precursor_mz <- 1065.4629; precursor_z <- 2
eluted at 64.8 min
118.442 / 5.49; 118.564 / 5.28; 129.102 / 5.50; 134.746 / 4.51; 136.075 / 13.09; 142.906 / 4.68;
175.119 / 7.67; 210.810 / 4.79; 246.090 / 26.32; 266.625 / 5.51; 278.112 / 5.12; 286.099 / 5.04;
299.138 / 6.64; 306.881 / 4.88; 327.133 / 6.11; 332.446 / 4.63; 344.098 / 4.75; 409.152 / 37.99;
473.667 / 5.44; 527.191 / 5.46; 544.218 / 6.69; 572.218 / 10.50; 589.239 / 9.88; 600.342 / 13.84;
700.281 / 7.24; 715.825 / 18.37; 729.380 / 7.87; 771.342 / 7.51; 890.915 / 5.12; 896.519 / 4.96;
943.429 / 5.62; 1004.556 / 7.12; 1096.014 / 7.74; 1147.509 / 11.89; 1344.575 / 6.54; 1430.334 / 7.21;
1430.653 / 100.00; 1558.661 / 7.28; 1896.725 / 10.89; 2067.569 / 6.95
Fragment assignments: {"136.075": "imm. Y", "175.119": "y1", "246.090": "b2", "278.112": "int NY", "299.138": "int YY-CO", "327.133": "int YY", "409.152": "b3", "544.218": "a4", "572.218": "b4", "600.342": "y5", "700.281": "b5", "715.825": "y12^2", "729.380": "y6", "771.342": "y13-NH3^2", "1147.509": "y10", "1430.653": "y12"}
Suggested sequence: MNYYQPWSSEDEPAKER, 99%
Modified residues: none | Chemical formula: C93H132N24O32S | Calculated monoisotopic mass: 2128.9160 Da | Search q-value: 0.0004 | Protein: Fe2OG dioxygenase domain-containing protein (AXG93_2407s1000, A0A176W4H6) | Protein's organism: Marchantia polymorpha | Observed mass: 2128.911 Da | Order not shown by the fragments: M1-N2, P6-W7, S8-D11, P13-E16

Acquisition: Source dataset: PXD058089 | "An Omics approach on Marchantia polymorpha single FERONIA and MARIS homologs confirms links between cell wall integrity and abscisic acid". Organism: Marchantia polymorpha. Digestion of the proteins employed trypsin. Instrument = Q Exactive Plus; fragmentation = HCD.